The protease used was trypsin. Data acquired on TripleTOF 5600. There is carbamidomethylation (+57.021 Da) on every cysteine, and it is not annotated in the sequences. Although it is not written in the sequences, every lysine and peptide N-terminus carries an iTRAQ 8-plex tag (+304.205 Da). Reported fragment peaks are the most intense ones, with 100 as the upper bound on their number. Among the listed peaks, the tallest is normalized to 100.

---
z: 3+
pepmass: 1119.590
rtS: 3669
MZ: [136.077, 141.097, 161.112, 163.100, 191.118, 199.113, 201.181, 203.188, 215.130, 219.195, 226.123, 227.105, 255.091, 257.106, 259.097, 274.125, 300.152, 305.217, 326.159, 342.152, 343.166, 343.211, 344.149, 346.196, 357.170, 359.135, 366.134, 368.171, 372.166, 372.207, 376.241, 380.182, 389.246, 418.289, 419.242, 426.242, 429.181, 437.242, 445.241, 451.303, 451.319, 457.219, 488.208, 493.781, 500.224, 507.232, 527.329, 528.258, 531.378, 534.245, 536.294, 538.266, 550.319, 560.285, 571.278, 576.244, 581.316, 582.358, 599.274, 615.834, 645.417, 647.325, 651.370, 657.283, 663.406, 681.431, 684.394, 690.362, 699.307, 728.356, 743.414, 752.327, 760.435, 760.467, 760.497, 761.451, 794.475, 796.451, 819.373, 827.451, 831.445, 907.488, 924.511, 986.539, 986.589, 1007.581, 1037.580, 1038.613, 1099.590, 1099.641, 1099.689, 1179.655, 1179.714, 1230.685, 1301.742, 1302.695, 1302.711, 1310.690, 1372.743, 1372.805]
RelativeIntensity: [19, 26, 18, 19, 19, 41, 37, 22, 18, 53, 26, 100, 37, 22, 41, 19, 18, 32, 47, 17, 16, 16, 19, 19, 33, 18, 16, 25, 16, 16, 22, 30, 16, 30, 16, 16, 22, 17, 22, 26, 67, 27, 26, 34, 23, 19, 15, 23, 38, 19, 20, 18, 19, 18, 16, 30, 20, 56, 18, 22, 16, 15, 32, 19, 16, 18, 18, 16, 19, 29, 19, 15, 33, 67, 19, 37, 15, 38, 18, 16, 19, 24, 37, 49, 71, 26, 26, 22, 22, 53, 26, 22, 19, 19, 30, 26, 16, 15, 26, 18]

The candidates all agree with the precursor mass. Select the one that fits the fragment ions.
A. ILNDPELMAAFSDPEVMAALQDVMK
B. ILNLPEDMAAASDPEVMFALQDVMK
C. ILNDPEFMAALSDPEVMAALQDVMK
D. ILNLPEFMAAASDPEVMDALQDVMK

Answer: A

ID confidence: confident, 99%
Peak annotations: y1 451.319 | y2 582.358 | y3 681.431 | y4 796.451 | y5 924.511 | y6 1037.580 | y8 1179.655 | y9 1310.690 | b1 418.289 | b2 531.378 | b3 645.417 | b6 986.539 | b7 1099.641 | b8 1230.685 | b10 1372.743 | y5-NH3 907.488 | b4-NH3 743.414